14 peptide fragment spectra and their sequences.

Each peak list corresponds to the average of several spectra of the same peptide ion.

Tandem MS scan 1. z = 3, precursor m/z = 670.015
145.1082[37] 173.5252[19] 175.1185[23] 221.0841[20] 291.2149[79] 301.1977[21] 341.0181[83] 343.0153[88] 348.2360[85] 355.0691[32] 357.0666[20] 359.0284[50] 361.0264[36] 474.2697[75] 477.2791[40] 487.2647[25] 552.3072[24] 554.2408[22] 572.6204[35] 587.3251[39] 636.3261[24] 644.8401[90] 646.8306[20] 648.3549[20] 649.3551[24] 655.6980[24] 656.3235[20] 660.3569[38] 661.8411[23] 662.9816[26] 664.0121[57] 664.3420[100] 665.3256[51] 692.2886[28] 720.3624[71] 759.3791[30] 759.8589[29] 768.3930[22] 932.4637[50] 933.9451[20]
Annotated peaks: whole tag (145.11), y1 (291.21), y2 (348.24), b3 (474.27), y3 (477.28), b8^2+ (587.33), b9-NH3^2+ (636.33), b9^2+ (644.84), y9^2+ (646.83), precursor-H2O^3+ (664.01), precursor-NH3^3+ (664.34), y5 (720.36), y11-NH3^2+ (759.38)
First choice: [iTRAQ4plex]-TIDQNK[iTRAQ4plex]NADNEEGK[iTRAQ4plex] (confident)

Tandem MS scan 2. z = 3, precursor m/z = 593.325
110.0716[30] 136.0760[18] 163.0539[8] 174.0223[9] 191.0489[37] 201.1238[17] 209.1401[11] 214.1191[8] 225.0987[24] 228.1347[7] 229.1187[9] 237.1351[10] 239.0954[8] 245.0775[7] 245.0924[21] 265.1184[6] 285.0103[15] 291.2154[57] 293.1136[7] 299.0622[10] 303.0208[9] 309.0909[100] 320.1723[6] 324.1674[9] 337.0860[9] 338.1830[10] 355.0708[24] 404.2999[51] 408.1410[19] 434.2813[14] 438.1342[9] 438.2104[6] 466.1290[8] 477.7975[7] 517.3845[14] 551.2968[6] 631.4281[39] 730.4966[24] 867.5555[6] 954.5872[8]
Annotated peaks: immonium H (110.07), immonium Y (136.08), y1 (291.22), int. LSH-H2O (320.17), int. SHV (324.17), int. LSH (338.18), y2 (404.30), y6^2+ (434.28), int. SHVN (438.21), y7^2+ (477.80), y3 (517.38), y4 (631.43), y5 (730.50), y6 (867.56), y7 (954.59)
First choice: [iTRAQ4plex]-YHS[Phospho]VLSHVNIIK[iTRAQ4plex] (fairly confident)

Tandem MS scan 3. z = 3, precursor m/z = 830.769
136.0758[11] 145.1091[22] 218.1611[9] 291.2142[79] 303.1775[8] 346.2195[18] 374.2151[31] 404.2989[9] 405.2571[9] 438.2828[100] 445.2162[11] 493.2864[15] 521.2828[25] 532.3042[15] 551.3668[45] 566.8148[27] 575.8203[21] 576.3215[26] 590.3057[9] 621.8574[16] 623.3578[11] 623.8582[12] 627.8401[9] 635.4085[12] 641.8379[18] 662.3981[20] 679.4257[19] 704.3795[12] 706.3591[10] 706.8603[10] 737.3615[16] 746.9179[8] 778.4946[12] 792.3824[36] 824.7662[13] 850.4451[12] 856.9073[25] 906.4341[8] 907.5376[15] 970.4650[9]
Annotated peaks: whole tag (145.11), a1 (218.16), y1 (291.21), b2 (303.18), a3 (346.22), b3 (374.22), y2 (438.28), a4 (493.29), b4 (521.28), y3 (551.37), b5-H2O (590.31), b9^2+ (641.84), y4-NH3 (662.40), y4 (679.43), b10^2+ (706.36), b10^2+ 13C (706.86), b6 (737.36), y5 (778.49), b12^2+ (792.38), precursor-H2O^3+ (824.77), b7 (850.45), b13^2+ (856.91), b14^2+ (906.43), y6 (907.54), b15^2+ (970.47)
First choice: [iTRAQ4plex]-TGAFSELC[Carbamidomethyl]K[iTRAQ4plex]EGDEVQIFK[iTRAQ4plex] (confident)

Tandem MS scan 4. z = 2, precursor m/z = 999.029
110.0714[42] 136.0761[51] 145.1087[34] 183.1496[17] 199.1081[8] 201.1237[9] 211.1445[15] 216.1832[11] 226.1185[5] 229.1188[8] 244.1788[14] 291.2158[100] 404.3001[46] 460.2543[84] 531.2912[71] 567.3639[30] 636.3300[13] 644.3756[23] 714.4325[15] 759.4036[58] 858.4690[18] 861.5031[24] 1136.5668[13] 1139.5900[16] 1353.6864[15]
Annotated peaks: immonium Y (136.08), whole tag (145.11), int. ID-CO (201.12), a1 (216.18), int. ID (229.12), b1 (244.18), y1 (291.22), y2 (404.30), b3 (460.25), b4 (531.29), y3 (567.36), b5 (644.38), y4 (714.43), b6 (759.40), b7 (858.47), y5 (861.50), b9 (1136.57), y7 (1139.59), y9 (1353.69)
First choice: [iTRAQ4plex]-VTDAIDVYDFFYIK[iTRAQ4plex] (confident)

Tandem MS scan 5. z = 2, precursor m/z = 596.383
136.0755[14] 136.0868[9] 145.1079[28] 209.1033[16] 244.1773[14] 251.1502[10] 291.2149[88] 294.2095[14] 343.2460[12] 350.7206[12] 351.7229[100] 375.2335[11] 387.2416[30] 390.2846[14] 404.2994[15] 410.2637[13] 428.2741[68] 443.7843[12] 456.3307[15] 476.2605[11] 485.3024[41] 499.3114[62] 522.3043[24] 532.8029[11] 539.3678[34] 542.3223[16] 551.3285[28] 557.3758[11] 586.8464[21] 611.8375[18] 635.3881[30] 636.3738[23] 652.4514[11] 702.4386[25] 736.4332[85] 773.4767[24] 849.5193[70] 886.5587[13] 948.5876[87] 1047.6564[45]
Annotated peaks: whole tag (145.11), b1 (244.18), b2 (343.25), y3 (375.23), b3 (456.33), y4 (522.30), b4-H2O (539.37), b4 (557.38), y5 (635.39), b5-H2O (652.45), y6 (736.43), y7 (849.52), b7-H2O (886.56), y8 (948.59)
First choice: [iTRAQ4plex]-VVITLFSIR (confident)

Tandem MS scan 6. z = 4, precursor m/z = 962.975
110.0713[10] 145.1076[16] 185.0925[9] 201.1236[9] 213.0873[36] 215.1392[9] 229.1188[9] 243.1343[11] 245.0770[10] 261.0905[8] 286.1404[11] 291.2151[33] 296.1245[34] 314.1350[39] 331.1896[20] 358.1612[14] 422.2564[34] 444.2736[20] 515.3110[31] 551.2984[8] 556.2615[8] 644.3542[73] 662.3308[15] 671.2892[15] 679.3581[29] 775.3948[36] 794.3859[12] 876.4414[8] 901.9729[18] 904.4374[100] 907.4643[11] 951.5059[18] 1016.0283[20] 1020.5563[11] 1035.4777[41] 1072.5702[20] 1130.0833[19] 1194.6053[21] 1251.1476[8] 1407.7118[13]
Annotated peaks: immonium H (110.07), whole tag (145.11), int. PD-CO (185.09), int. DL-CO (201.12), int. PD (213.09), int. TL (215.14), int. DL (229.12), int. LE (243.13), int. ED (245.08), int. EM (261.09), y1 (291.22), int. PDT-H2O (296.12), int. PDT (314.14), b1 (331.19), int. LED (358.16), y2 (422.26), b2 (444.27), b3 (515.31), y3 (551.30), int. HRFD (556.26), b4 (644.35), y4-NH3 (662.33), int. PDTLED (671.29), y4 (679.36), b5 (775.39), y5 (794.39), a6 (876.44), y13^2+ (901.97), b6 (904.44), y6 (907.46), y14^2+ (951.51), y15^2+ (1016.03), y7 (1020.56), b7 (1035.48), y16^2+ (1072.57), y17^2+ (1130.08), y18^2+ (1194.61), y19^2+ (1251.15), y22^2+ (1407.71)
First choice: [iTRAQ4plex]-WLAEMEMPDTLEDLEVVQHRFDILDQEMK[iTRAQ4plex] (confident)

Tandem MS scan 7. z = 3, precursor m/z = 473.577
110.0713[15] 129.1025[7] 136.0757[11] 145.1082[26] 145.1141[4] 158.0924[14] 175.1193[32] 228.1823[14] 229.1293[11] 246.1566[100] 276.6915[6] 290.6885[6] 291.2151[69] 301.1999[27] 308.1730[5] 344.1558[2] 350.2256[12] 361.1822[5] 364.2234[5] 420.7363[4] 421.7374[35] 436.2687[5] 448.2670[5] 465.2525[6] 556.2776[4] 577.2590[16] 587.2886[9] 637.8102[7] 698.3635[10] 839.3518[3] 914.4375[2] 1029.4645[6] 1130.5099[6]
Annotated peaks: immonium Y (136.08), whole tag (145.11), y1-NH3 (158.09), y1 (175.12), y2-NH3 (229.13), y2 (246.16), b2^2+ (290.69), b1 (308.17), y3-NH3 (344.16), y3 (361.18), b3^2+ (364.22), b4^2+ (421.74), b5^2+ (465.25), y8^2+ (556.28), y5 (577.26), b7^2+ (587.29), y7 (839.35)
First choice: [iTRAQ4plex]-YK[iTRAQ4plex]FDSEDAR (confident)

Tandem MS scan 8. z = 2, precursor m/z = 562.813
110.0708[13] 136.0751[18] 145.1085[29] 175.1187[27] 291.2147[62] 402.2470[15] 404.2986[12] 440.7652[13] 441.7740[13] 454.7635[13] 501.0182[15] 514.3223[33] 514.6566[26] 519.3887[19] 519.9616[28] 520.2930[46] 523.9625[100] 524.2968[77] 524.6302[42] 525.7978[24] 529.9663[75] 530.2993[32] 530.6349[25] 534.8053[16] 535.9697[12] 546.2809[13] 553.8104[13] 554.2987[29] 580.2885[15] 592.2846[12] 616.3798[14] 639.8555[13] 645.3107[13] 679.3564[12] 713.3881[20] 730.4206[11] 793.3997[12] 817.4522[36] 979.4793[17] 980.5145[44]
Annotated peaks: immonium Y (136.08), whole tag (145.11), y1 (175.12), y3 (402.25), precursor-H2O^2+ (553.81), precursor-NH3^2+ (554.30), b4-H2O (592.28), y5 (616.38), y6-NH3 (713.39), y6 (730.42), y7 (817.45)
First choice: [iTRAQ4plex]-YSNTLINR (confident)

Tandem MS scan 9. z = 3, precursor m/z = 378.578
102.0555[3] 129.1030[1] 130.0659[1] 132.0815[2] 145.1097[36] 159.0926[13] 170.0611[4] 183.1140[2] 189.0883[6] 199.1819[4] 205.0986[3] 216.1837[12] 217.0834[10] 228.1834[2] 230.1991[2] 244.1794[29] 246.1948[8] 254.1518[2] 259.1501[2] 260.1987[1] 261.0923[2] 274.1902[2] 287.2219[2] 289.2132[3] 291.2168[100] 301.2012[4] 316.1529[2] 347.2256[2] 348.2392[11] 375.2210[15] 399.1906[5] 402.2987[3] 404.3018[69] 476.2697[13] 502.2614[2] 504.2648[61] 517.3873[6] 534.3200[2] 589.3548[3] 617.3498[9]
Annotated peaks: immonium E (102.06), whole tag (145.11), a1 (216.18), b1 (244.18), int. ME (261.09), y1-NH3 (274.19), y1 (291.22), a2 (347.23), b2 (375.22), y2 (404.30), a3 (476.27), b3 (504.26), y3 (517.39), a4 (589.35), b4 (617.35)
First choice: [iTRAQ4plex]-VMELLLK[iTRAQ4plex] (confident)

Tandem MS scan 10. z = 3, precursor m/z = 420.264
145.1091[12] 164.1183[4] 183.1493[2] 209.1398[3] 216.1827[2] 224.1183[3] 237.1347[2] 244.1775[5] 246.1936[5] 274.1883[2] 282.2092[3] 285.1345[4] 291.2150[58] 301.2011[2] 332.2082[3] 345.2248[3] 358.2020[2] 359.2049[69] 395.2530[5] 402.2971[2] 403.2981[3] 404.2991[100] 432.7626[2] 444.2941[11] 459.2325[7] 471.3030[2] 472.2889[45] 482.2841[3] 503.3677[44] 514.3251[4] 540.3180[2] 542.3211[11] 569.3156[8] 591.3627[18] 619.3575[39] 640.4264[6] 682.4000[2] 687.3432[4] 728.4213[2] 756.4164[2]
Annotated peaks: whole tag (145.11), int. HV-CO (209.14), a1 (216.18), int. HV (237.13), b1 (244.18), y1-NH3 (274.19), int. FH (285.13), y1 (291.22), b2 (359.20), y2 (404.30), a3 (444.29), b3 (472.29), y3 (503.37), a4 (591.36), b4 (619.36), y4 (640.43), a5 (728.42), b5 (756.42)
First choice: [iTRAQ4plex]-VDIFHVLK[iTRAQ4plex] (confident)

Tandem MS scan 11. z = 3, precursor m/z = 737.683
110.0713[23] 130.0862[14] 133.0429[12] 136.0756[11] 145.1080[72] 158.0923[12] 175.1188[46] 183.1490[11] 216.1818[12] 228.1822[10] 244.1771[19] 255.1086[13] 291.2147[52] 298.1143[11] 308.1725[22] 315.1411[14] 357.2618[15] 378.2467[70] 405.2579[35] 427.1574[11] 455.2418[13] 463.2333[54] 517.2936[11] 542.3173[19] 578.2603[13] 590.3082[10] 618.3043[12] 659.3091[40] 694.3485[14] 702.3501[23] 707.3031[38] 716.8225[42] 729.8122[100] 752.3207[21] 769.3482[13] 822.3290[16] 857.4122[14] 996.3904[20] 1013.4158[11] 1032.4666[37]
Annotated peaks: immonium H (110.07), immonium C(cam) (133.04), whole tag (145.11), a1 (216.18), b1 (244.18), y1 (291.21), b2 (357.26), y2 (405.26), b3 (517.29), y3 (542.32)
First choice: [iTRAQ4plex]-VLC[Carbamidomethyl]ANC[Carbamidomethyl]GDSGAFIC[Carbamidomethyl]HNK[iTRAQ4plex] (fairly confident)

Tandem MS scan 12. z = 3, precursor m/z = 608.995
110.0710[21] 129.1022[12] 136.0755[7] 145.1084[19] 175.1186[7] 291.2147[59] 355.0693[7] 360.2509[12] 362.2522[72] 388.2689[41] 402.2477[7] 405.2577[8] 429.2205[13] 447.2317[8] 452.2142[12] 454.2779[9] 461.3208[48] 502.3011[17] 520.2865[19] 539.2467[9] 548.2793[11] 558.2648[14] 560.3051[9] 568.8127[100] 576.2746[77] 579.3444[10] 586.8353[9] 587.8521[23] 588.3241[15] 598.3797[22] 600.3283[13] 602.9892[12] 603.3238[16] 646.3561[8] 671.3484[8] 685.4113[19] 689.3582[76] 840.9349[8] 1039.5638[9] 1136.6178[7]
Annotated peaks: immonium H (110.07), whole tag (145.11), y1 (291.21), y2 (362.25), b3-H2O (429.22), b3 (447.23), int. PPEQ (452.21), y3 (461.32), y8^2+ (520.29), int. PPEQS (539.25), a4 (548.28), b4-H2O (558.26), y9-NH3^2+ (560.31), y9^2+ (568.81), b4 (576.27), y4 (598.38), precursor-H2O^3+ (602.99), precursor-NH3^3+ (603.32), b5-H2O (671.35), y5 (685.41), b5 (689.36), y8 (1039.56), y9 (1136.62)
First choice: [iTRAQ4plex]-TNSELPPEQSHVAK[iTRAQ4plex] (confident)

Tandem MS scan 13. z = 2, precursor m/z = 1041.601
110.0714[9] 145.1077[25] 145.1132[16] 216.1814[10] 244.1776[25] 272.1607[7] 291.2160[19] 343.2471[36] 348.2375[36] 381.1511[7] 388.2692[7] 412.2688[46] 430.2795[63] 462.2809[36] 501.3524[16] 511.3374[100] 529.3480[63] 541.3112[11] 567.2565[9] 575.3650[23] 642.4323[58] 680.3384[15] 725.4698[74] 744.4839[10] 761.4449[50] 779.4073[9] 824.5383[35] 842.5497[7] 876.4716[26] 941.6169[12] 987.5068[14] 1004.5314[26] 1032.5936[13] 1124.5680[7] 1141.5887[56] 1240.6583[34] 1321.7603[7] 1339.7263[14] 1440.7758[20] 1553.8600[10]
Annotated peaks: immonium H (110.07), whole tag (145.11), a1 (216.18), b1 (244.18), y1 (291.22), b2 (343.25), y2 (348.24), int. HQD (381.15), b3-H2O (412.27), b3 (430.28), y3 (462.28), a4 (501.35), b4-H2O (511.34), b4 (529.35), y4 (575.37), b5 (642.43), b6-H2O (725.47), y5 (761.44), b7-H2O (824.54), b7 (842.55), y6 (876.47), b8 (941.62), y7-NH3 (987.51), y7 (1004.53), precursor-H2O^2+ (1032.59), y8-NH3 (1124.57), y8 (1141.59), y9 (1240.66), b11 (1321.76), y10 (1339.73), y11 (1440.78), y12 (1553.86)
First choice: [iTRAQ4plex]-VVSVLTVVHQDWLNGK[iTRAQ4plex] (confident)

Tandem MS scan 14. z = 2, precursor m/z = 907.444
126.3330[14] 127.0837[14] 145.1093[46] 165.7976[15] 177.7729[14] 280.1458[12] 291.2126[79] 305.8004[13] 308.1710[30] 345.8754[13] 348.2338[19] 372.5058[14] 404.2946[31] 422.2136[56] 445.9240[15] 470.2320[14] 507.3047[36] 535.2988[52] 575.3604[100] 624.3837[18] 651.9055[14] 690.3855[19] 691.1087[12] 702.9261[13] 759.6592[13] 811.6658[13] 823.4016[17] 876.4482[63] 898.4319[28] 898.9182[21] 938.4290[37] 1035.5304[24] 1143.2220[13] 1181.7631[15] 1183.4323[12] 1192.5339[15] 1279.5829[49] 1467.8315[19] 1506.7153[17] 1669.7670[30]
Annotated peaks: whole tag (145.11), y1 (291.21), b1 (308.17), y2 (404.29), b3 (422.21), a4 (507.30), b4 (535.30), y4 (575.36), y5 (690.39), b7 (823.40), y7 (876.45), precursor-H2O^2+ (898.43), precursor-NH3^2+ (898.92), b8 (938.43), y11 (1279.58), y14 (1506.72)
First choice: [iTRAQ4plex]-YGGISSNDGEDGNIK[iTRAQ4plex] (confident)

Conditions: Taxonomy: Plasmodium falciparum. Tandem mass spectra were obtained by HCD.